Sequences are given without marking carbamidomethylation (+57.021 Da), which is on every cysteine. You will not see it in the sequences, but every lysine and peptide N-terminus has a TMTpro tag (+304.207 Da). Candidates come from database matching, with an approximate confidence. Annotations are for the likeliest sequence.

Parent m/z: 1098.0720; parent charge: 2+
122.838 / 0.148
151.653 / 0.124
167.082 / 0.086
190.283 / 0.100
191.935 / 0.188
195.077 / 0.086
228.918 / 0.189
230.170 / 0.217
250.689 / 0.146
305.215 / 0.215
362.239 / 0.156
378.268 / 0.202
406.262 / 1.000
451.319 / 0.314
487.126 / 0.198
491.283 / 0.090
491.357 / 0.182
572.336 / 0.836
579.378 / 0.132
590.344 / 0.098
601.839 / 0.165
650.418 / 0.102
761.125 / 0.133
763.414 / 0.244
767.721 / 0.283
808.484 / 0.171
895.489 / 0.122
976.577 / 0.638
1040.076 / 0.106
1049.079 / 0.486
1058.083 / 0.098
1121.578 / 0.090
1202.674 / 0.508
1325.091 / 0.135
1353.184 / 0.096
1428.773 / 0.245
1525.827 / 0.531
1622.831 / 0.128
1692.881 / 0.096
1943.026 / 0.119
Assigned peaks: 406.262 [b_1+], 572.336 [b_3-H3PO4+], 976.577 [y_7+], 1525.827 [y_12+], 1202.674 [y_9+], 1049.079 [prec-H3PO4++], 451.319 [y_1+], 1428.773 [y_11+], 763.414 [y_12++], 305.215 [cleaved tag], 378.268 [a_1+], 808.484 [y_5+], 601.839 [y_9++], 579.378 [y_2+], 895.489 [b_6-H3PO4+], 650.418 [y_3+], 1121.578 [b_8-H3PO4+]
Likeliest peptide: TPS[Phospho]PPEPEPAGTAQK
Estimated probability: 99%
Modified residues: phosphorylation on S3; Monoisotopic mass: 2194.1168 Da; Intensity explained: 65%; Cleavages seen: 9 of 14; Taxon: Mus musculus; Precursor neutral mass: 2194.129 Da

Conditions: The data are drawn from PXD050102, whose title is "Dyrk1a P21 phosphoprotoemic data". Sample source (organism): Mus musculus. The sample: material: whole brain; time: postnatal day 21; extract: phosphopeptide immunoaffinity enrichment. Digestion of the proteins employed trypsin. Instrument = Orbitrap Fusion; fragmentation = HCD.